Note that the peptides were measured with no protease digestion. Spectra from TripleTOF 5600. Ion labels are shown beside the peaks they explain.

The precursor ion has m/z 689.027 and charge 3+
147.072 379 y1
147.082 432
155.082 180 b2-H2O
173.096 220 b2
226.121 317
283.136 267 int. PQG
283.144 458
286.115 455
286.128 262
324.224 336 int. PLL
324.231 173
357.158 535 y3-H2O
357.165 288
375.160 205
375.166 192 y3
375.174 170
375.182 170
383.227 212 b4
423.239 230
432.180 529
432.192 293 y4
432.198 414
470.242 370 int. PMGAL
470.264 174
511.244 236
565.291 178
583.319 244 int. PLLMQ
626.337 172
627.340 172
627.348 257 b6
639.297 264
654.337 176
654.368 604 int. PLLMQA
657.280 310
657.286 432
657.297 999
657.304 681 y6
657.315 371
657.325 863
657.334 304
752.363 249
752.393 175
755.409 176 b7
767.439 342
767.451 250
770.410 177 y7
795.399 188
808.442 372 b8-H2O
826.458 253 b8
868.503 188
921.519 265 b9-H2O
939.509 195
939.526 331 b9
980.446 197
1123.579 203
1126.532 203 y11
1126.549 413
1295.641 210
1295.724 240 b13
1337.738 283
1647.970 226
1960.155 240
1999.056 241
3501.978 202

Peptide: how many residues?
Residues: 20.

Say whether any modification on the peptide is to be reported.
The answer is no.

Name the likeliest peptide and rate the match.
ATPLLMQALPMGALPQGPMQ, probability 0.99

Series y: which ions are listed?
y1, y3, y4, y6, y7 and y11.